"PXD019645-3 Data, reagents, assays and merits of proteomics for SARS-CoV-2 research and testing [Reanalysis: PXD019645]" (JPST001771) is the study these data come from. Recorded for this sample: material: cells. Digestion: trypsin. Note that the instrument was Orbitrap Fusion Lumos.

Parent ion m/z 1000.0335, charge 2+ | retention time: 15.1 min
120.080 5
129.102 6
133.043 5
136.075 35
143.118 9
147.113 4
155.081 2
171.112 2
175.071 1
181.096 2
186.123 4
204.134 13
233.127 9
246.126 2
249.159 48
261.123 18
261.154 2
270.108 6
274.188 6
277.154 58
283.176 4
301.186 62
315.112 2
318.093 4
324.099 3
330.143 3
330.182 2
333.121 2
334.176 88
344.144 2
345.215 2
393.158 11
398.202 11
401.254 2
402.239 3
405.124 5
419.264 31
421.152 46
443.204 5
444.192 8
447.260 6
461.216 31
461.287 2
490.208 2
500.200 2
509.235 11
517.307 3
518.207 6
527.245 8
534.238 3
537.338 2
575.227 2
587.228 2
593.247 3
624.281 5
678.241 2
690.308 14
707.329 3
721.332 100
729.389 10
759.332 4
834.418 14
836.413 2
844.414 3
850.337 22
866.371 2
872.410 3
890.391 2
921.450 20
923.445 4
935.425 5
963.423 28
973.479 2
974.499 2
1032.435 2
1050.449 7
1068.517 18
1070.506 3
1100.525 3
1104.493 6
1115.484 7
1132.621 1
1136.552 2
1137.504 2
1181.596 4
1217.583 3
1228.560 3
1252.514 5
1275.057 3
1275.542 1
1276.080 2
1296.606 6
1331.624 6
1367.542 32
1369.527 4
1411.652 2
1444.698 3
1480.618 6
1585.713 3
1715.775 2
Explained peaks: {"y2": 274.19, "y4": 517.31, "y6": 729.39, "y7": 844.41, "y9": 1104.49, "y10": 1217.58, "y11": 1331.62, "y12": 1444.70, "b2": 171.11, "b6-H2O": 537.34, "a2": 143.12}
Match: AVLGTLLNLMEDPDKDVR
ID confidence: 90%
Calculated monoisotopic mass: 1998.0456 Da; Error: +3.4 ppm; Stretches of unproven order: A1-V2, L3-L6, M10-E11, P13-D14, K15-D16, V17-R18